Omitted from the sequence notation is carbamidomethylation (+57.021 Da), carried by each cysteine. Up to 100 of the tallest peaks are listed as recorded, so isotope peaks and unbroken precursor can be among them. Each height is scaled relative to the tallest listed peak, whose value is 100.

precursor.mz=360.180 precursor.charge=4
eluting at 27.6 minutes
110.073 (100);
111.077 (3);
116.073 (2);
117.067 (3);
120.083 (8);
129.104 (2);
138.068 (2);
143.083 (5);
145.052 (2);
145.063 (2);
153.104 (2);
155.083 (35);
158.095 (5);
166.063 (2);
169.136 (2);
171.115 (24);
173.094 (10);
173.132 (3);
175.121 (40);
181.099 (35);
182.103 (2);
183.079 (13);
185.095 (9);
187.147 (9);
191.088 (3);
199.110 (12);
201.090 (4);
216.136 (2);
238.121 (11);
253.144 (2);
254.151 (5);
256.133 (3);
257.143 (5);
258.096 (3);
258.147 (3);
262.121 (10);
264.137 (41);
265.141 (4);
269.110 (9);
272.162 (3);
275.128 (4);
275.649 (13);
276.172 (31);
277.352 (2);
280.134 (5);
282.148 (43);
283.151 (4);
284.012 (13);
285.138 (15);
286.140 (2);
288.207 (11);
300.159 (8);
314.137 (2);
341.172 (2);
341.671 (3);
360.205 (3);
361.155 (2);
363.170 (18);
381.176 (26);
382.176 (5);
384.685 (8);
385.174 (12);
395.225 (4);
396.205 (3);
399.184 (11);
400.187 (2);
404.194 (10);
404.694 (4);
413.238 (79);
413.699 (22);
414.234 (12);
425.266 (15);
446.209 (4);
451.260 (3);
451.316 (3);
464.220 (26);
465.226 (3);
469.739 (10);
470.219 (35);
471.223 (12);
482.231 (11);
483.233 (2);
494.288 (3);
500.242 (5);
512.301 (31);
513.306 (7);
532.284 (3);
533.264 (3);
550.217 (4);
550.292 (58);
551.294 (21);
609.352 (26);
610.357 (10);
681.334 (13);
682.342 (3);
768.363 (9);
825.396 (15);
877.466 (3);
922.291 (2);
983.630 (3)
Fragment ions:
175.121 → y1
276.172 → y2
413.238 → y3
550.292 → y4
275.649 → y4++
681.334 → y5
341.172 → y5++
768.363 → y6
384.685 → y6++
825.396 → y7
469.739 → y8++
201.090 → b2
500.242 → b5
158.095 → y1-NH3
395.225 → y3-H2O
396.205 → y3-NH3
532.284 → y4-H2O
533.264 → y4-NH3
404.194 → y7-H2O++
183.079 → b2-H2O
280.134 → b3-H2O
381.176 → b4-H2O
482.231 → b5-H2O
173.094 → a2
254.151 → int(TLG-H2O)
258.147 → int(LGS)
272.162 → int(TLG)
282.148 → int(PTT-H2O)
300.159 → int(PTT)
110.073 → imm H
111.077 → imm H 13C
283.151 → int(PTT-H2O) 13C
382.176 → b4-H2O 13C
404.694 → y7-H2O++ 13C
483.233 → b5-H2O 13C
551.294 → y4 13C
682.342 → y5 13C
Proposed peptide: EAPTTLGSMHHTR (very high, 99%)
Theoretical neutral mass: 1436.6830 Da | Explained intensity: 50% | Bonds covered: 9 of 12 | Source protein: Protein DBF4 homolog B (DBF4B, Q8NFT6) | Residues: 265-277 | Measured neutral mass: 1436.691 Da | Order not fixed by the main ion series: E1-A2, P3-T5

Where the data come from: Sample: Homo sapiens. For these spectra the fragmentation method was HCD.